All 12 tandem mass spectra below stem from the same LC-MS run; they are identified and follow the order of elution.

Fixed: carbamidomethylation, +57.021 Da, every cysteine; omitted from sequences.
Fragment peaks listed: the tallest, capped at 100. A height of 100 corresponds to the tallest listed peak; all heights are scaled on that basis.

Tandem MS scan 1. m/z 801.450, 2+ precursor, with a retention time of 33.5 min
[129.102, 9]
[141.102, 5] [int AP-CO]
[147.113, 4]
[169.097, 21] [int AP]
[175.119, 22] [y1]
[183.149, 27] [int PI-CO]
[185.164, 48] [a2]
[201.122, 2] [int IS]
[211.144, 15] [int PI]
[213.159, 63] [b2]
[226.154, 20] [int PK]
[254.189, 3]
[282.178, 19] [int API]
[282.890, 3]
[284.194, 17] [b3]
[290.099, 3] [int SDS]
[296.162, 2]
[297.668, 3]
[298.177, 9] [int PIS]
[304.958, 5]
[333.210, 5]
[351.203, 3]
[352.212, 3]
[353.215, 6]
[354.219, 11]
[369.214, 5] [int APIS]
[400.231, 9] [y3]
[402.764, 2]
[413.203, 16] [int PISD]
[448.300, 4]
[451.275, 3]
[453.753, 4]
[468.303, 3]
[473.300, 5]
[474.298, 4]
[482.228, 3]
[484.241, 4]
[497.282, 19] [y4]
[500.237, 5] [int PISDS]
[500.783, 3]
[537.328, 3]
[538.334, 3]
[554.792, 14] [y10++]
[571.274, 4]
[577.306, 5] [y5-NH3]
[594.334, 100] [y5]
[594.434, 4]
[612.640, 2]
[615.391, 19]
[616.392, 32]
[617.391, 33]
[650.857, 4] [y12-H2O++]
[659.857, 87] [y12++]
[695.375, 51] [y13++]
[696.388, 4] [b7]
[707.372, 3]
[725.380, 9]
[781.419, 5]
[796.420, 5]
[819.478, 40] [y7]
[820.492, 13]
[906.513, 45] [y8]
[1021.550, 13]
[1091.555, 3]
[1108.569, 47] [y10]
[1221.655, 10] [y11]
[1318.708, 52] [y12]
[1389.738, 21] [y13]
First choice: IVAPISDSPKPPPQR, 99%
Mods: none
Intensity explained: 77%
Order taken from the database: I1-V2, S6-D7, P9-K10, P13-Q14

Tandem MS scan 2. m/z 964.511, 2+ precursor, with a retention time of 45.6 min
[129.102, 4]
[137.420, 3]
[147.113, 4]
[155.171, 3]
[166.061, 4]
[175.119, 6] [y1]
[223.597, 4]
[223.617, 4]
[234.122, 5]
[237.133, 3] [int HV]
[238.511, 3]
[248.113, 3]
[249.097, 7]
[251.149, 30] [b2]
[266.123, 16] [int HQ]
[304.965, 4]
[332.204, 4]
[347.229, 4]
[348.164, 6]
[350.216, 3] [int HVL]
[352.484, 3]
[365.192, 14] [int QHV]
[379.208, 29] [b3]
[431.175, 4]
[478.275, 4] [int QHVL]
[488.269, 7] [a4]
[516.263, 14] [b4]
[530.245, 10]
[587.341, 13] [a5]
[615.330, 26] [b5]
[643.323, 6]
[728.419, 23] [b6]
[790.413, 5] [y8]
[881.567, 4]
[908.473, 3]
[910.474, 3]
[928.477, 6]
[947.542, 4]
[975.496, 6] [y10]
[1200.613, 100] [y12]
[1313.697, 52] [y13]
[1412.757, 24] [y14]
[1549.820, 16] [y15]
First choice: IHQHVLPQGQGMLSGIGR, 90%
Mods: none
Intensity explained: 79%
Order taken from the database: I1-H2, P7-Q8, G9-Q10, G11-G17

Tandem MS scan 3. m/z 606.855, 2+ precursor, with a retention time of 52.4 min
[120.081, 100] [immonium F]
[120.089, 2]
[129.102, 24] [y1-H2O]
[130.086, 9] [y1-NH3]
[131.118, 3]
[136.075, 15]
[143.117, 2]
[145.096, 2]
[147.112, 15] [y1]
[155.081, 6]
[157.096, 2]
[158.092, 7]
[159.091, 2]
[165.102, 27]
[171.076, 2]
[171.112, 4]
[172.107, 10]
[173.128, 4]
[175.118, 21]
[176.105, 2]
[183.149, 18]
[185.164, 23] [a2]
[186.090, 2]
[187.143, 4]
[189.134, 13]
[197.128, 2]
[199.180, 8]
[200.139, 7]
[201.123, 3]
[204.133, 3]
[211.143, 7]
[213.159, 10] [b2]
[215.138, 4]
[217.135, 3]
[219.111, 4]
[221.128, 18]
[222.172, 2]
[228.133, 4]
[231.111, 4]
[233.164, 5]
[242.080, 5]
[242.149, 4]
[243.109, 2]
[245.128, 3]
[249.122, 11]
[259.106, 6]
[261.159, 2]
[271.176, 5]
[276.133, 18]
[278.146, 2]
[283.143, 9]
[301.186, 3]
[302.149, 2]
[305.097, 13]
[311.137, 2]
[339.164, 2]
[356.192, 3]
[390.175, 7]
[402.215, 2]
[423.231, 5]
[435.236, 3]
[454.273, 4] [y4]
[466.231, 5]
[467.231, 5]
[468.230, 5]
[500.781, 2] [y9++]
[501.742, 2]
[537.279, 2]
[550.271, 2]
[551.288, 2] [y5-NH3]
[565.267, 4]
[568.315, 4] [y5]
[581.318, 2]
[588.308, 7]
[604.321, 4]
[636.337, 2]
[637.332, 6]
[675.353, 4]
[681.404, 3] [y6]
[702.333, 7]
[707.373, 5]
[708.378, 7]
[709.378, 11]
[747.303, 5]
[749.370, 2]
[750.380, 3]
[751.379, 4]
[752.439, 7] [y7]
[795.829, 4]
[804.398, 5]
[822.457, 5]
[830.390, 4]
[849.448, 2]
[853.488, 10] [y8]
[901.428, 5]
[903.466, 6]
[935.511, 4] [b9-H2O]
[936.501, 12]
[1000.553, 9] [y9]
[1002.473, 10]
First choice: VLFTALNHGLK, 99%
Mods: none
Intensity explained: 32%
Order taken from the database: V1-L2, H8-L10

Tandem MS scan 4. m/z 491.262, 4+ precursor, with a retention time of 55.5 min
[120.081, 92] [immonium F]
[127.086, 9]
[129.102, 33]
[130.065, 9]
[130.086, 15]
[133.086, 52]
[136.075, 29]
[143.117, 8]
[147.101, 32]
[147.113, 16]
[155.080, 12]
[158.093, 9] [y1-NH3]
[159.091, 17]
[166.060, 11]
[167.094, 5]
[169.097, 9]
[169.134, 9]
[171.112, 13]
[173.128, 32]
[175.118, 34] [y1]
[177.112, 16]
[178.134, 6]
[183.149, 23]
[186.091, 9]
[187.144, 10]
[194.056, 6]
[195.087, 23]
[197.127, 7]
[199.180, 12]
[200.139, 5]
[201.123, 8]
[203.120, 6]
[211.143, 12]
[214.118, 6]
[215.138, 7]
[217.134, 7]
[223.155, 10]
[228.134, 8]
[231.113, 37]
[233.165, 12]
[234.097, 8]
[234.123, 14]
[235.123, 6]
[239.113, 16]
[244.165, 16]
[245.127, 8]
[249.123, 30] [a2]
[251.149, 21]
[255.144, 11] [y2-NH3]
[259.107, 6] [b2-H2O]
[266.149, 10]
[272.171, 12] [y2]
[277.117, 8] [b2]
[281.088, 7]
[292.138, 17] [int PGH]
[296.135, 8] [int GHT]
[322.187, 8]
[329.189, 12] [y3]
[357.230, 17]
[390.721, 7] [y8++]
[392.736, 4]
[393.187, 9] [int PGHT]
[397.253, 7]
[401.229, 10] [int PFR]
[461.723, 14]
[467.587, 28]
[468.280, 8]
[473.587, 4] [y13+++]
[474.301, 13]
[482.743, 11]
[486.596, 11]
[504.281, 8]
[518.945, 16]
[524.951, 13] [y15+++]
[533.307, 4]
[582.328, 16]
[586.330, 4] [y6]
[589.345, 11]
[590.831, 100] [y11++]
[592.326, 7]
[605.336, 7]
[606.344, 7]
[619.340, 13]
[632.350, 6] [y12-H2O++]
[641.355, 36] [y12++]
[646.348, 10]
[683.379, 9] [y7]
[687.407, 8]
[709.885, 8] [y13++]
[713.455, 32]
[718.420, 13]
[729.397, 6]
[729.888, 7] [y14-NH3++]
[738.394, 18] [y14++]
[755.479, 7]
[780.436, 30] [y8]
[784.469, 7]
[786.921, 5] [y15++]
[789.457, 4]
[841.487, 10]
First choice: EFLPGHTPFRPPGSLGPR, 99%
Mods: none
Intensity explained: 35%
Order taken from the database: E1-F2, P8-R10, G13-L15

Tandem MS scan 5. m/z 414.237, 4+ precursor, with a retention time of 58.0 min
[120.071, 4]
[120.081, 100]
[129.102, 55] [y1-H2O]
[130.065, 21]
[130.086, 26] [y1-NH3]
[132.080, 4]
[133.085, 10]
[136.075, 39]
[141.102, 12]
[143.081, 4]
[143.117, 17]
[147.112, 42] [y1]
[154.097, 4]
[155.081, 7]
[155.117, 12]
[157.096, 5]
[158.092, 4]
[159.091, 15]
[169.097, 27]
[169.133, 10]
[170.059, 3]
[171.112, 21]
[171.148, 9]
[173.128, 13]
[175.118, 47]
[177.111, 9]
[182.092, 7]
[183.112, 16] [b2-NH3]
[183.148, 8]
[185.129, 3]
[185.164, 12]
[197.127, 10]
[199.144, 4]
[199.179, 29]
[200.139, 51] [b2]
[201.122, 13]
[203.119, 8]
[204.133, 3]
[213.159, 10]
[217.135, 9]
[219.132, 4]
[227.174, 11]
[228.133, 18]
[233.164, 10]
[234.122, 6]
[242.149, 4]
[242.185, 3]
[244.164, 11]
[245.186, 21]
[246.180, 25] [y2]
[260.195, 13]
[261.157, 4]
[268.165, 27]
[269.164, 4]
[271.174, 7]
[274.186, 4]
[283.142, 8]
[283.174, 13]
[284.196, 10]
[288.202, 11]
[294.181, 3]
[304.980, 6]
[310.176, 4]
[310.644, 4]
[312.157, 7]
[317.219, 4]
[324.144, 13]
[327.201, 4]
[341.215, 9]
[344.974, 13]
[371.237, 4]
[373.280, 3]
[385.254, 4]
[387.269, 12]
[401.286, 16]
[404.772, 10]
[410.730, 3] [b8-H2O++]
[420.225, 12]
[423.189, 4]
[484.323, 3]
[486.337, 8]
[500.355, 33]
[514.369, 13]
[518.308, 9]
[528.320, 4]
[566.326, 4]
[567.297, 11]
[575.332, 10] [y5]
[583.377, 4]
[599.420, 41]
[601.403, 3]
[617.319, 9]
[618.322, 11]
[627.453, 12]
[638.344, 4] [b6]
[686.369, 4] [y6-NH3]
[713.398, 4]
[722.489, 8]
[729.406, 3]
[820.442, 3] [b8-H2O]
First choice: KAHMAVLSIQDLTVK, 90%
Mods: none
Intensity explained: 19%
Order taken from the database: K1-A2, H3-V6, L7-Q10, D11-T13

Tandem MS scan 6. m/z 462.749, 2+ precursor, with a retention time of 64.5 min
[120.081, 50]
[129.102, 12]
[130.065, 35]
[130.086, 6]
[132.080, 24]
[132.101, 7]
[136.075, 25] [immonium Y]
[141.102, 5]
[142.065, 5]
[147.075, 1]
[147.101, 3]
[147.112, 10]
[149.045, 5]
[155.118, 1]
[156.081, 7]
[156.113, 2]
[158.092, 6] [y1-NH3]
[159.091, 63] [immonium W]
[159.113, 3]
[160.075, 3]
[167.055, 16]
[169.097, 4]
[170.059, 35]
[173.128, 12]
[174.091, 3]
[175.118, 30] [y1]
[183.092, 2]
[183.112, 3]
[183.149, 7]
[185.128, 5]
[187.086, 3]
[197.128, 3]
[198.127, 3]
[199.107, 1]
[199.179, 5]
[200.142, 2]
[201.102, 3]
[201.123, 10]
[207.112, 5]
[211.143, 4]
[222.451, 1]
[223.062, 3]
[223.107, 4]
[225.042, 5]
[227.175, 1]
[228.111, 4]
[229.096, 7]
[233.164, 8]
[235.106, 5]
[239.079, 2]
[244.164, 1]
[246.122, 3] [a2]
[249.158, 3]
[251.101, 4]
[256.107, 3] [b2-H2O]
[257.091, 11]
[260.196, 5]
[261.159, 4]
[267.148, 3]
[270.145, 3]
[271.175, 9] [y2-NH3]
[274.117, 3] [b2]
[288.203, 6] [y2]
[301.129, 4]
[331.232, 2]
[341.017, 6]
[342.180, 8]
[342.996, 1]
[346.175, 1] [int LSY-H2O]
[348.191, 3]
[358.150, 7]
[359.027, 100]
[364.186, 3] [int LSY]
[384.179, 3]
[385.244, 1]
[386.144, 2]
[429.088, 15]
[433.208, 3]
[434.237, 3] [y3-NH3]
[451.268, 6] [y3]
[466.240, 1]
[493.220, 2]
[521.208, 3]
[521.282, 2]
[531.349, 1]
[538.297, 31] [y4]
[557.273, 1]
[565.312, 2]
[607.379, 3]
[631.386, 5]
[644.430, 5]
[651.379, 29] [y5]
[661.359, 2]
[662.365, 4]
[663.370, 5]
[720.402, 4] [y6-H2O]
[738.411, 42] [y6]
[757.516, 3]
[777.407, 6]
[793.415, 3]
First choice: WSLSYLR, 99%
Mods: none
Intensity explained: 31%
Order taken from the database: none

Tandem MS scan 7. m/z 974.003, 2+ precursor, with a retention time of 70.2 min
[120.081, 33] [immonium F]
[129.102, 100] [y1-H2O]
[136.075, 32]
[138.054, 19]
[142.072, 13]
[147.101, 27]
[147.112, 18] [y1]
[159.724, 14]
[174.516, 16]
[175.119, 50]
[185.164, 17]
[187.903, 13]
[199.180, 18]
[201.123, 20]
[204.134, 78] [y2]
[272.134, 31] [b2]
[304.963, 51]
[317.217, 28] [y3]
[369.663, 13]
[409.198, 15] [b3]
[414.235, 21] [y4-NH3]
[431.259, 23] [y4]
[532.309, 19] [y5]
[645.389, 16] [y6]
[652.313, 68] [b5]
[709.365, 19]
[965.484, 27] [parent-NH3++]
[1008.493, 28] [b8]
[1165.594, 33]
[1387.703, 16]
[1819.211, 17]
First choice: RDHKDNLEFFLTNLGK, 99%
Mods: none
Intensity explained: 57%
Order taken from the database: R1-D2, K4-D5, N6-E8

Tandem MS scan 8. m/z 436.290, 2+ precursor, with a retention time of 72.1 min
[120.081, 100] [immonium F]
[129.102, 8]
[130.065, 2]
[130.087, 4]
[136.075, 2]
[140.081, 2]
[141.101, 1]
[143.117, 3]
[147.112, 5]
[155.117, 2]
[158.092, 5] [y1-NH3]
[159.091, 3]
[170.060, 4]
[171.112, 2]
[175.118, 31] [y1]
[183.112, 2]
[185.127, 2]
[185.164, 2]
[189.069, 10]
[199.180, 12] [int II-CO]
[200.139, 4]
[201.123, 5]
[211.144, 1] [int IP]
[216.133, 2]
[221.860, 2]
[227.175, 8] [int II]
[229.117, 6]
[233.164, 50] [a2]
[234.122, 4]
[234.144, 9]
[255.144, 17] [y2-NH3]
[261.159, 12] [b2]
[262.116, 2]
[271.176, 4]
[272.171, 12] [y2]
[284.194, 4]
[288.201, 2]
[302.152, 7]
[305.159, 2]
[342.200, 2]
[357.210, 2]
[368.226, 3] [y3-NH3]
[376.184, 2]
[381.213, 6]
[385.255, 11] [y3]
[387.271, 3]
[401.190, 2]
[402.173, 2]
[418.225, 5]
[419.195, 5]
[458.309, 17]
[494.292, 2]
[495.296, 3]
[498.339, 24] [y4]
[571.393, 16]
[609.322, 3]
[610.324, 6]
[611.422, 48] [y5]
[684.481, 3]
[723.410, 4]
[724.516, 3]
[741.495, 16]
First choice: FIIIIPR, 99%
Mods: none
Intensity explained: 62%
Order taken from the database: F1-I2
Probable second peptide in the scan: MGLLAVLR (2+, m/z 436.77): b2 189.069, y2 288.201, b3 302.152, y3 387.271, y4 458.309, y5 571.393, y7 741.495

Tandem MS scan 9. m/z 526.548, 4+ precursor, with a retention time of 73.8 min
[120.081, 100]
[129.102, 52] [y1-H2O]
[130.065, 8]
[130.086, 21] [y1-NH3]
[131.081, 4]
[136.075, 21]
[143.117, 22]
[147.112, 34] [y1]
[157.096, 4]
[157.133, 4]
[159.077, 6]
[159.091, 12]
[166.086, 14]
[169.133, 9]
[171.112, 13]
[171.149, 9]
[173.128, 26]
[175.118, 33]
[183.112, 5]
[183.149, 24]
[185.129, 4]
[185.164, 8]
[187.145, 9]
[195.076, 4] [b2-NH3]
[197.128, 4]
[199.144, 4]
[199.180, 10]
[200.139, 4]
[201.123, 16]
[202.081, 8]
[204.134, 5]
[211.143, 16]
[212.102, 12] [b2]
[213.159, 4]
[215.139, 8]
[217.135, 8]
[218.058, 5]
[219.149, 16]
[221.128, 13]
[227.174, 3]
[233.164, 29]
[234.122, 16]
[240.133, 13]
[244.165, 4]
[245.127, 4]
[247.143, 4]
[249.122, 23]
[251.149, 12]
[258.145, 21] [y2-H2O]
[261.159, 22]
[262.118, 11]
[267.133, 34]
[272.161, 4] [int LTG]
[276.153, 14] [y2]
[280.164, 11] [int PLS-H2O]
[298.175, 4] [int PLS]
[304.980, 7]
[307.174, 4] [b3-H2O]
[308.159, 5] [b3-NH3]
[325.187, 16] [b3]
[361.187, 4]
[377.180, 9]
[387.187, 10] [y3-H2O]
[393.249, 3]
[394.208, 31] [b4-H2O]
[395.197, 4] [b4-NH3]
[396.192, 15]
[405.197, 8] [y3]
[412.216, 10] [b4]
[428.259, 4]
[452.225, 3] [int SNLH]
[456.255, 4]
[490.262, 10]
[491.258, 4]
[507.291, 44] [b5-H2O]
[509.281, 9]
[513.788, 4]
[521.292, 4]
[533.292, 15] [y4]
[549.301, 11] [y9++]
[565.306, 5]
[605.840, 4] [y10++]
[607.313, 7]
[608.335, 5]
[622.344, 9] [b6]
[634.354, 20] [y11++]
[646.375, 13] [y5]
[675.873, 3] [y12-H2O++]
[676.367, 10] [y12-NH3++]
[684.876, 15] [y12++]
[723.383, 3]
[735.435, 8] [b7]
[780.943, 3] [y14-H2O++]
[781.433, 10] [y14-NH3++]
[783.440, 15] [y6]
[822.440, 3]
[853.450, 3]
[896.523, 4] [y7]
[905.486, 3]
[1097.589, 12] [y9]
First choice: NPLSLPLTGLSNLHLKEEK, 99%
Mods: none
Intensity explained: 39%
Order taken from the database: N1-P2, L5-P6, S11-N12

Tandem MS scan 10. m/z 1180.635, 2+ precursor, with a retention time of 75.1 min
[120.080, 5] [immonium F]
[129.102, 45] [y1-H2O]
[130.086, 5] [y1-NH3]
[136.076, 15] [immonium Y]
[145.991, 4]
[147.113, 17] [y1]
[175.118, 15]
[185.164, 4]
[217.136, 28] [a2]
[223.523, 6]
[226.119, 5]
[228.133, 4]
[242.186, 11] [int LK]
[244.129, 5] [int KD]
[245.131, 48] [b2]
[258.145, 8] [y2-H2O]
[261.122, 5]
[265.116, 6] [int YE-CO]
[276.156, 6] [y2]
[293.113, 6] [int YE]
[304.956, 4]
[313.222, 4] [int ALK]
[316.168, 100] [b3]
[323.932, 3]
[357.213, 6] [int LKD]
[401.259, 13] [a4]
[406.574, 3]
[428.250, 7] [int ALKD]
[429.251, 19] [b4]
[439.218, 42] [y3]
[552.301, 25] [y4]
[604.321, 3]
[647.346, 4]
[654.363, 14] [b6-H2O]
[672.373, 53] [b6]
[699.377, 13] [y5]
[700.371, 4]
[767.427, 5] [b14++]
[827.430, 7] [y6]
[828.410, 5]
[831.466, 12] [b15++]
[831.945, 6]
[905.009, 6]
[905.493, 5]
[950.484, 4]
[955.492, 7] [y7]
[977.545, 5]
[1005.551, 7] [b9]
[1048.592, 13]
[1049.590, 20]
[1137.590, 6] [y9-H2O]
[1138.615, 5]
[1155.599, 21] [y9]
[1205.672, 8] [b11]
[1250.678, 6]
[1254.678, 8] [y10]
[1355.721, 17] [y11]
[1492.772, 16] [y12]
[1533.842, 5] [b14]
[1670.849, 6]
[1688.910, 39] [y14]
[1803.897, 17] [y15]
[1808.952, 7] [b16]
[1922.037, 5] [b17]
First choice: MLALKDPVHTVSLQQFIYEK, 99%
Mods: none
Intensity explained: 83%
Order taken from the database: M1-L2, P7-V8, S12-L13

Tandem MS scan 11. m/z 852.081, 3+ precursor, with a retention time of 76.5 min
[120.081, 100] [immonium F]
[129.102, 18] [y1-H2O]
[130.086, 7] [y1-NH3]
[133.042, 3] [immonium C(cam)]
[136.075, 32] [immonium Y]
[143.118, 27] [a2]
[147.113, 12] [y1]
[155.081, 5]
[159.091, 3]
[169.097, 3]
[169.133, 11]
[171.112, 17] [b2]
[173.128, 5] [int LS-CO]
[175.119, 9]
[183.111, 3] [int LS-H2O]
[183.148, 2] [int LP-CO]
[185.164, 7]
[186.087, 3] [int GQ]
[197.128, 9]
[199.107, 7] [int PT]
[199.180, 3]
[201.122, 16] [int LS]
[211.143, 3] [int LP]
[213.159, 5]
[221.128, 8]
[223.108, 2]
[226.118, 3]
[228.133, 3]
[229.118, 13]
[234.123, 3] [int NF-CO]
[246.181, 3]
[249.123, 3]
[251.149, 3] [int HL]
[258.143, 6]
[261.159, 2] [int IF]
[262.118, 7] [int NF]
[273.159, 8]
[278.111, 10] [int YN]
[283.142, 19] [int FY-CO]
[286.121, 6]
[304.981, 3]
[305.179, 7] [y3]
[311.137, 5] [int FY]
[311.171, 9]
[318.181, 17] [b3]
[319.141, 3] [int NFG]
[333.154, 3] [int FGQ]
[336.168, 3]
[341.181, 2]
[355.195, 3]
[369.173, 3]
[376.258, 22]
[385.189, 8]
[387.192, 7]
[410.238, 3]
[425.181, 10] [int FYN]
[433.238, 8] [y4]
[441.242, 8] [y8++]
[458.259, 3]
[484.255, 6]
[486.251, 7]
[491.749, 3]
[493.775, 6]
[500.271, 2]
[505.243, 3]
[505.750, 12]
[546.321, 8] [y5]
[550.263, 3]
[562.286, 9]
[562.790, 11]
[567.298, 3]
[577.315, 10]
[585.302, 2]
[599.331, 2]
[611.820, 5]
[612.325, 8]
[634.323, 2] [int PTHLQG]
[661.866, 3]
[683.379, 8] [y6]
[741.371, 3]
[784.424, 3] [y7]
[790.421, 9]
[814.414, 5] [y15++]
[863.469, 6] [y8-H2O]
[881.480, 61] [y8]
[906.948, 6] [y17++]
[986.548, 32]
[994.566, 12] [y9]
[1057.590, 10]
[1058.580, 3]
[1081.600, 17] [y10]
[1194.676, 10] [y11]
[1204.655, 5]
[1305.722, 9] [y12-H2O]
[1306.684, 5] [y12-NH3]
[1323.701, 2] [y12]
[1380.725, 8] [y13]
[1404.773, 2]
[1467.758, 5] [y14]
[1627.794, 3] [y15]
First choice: GIFYNFGQCSGELSLPTHLQGTK, 99%
Mods: only the fixed ones
Intensity explained: 61%
Order taken from the database: G1-I2, Y4-F6, G7-Q8, G21-T22

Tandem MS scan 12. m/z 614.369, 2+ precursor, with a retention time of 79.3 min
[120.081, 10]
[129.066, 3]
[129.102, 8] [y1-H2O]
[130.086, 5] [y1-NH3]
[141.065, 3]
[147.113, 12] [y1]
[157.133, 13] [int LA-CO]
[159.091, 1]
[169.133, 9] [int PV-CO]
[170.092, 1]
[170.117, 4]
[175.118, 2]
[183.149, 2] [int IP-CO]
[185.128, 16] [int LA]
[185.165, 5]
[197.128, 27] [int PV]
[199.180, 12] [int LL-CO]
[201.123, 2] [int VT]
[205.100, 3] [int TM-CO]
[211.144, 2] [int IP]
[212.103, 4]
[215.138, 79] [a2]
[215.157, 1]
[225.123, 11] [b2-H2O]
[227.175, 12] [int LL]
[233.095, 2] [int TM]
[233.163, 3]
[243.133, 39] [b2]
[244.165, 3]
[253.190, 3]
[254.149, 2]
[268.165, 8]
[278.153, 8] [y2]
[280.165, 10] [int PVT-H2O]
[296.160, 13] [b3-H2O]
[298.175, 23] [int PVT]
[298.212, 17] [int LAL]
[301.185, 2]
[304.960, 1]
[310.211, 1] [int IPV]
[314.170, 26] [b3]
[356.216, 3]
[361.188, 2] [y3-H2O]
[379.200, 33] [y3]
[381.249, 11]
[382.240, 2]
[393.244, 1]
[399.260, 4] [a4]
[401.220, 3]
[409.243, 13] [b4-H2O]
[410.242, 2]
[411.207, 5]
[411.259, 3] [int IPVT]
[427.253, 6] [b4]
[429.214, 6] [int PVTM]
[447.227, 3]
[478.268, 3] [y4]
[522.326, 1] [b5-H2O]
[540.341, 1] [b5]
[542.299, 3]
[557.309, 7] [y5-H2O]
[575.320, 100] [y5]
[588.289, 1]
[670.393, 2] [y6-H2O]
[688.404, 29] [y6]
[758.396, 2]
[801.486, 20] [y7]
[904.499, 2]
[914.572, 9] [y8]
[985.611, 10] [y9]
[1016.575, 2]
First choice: ELALLIPVTMK, 99%
Mods: none
Intensity explained: 86%
Order taken from the database: E1-L2

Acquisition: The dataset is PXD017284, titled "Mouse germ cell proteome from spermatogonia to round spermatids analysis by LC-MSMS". This sample is of Mus musculus origin. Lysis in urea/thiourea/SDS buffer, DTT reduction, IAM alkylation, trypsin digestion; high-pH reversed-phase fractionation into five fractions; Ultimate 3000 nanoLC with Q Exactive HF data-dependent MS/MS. Sample details: material: male germ cells; fraction: fraction 5. The peptides come from proteins digested with trypsin. Instrument: Q Exactive HF, HCD.